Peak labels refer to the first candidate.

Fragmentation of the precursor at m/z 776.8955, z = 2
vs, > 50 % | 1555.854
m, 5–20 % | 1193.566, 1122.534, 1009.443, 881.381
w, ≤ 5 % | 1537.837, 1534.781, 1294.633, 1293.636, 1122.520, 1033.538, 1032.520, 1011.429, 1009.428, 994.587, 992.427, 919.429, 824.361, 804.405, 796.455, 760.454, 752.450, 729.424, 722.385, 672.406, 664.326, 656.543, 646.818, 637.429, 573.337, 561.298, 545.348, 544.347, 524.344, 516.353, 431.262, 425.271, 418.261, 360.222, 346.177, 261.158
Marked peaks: {"881.381": "y(7)", "1009.443": "y(8)", "1122.534": "y(9)", "1193.566": "y(10)", "431.262": "b(4)", "360.222": "b(3)", "261.158": "b(2)", "646.818": "y(11)++", "664.326": "y(5)", "516.353": "a(5)", "672.406": "b(6)", "992.427": "y(8)-NH3", "729.424": "b(7)", "544.347": "b(5)", "824.361": "y(6)", "418.261": "y(3)"}
Rank 1: LFVALQGC(+57.02)MDK(+86.04)GK
ID confidence: 85%
Mods: carbamidomethylation on C8 and hydroxyisobutyrylation on K11
Chemical formula: C68H113N17O20S2
Error: -1.6 ppm
Backbone bonds with an ion: 8 of 12
From protein: Very long-chain specific acyl-CoA dehydrogenase, mitochondrial (Acadvl, P50544)
Organism: Mus musculus
Residues whose order the peaks leave open: L1-F2, M9-D10, K11-K13

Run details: Origin (species): Mus musculus. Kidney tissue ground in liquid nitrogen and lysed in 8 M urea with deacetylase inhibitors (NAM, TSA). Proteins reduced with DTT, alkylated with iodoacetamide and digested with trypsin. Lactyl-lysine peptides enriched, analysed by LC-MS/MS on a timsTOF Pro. Experimental condition: material: kidney. Cleaved with trypsin. Data were collected on timsTOF Pro. Fragments with a clear isotope pattern were recalculated as singly charged ions.